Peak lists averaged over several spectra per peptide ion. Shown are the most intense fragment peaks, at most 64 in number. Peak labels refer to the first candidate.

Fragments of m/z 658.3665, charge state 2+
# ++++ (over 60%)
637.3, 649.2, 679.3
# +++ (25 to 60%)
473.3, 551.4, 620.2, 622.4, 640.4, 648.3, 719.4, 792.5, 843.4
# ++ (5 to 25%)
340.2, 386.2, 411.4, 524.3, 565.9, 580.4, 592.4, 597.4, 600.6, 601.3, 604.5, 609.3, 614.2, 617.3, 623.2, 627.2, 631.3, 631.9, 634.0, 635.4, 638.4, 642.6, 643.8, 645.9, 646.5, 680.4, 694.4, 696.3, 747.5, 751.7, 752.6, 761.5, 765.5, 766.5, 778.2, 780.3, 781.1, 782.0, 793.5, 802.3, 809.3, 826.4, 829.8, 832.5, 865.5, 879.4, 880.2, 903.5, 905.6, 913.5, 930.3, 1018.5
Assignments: 551.4: y_5 | 622.4: y_6 | 679.3: y_7 | 340.2: y_7++ | 792.5: y_8 | 905.6: y_9 | 1018.5: y_10 | 411.4: b_4 | 524.3: b_5 | 637.3: b_6 | 694.4: b_7 | 765.5: b_8 | 747.5: b_8-H2O | 649.2: prec-H2O++ | 638.4: b_6 isotope | 680.4: y_7 isotope | 766.5: b_8 isotope | 793.5: y_8 isotope
Candidate peptides:
  APELLLGAPSYGK - confident
Modifications: none
Molecular formula: C61H98N14O18
Monoisotopic mass: 1314.7184 Da
Explained intensity: 43%
Backbone bonds with an ion: 6 of 12
Source protein: Serine/threonine-protein kinase ppk23 (ppk23, O60145)
Position in protein: 241-253
Protein's organism: Schizosaccharomyces pombe

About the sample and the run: The sample is from Schizosaccharomyces pombe. How were the ions fragmented? By CID. Fragment tolerance: 0.5 m/z.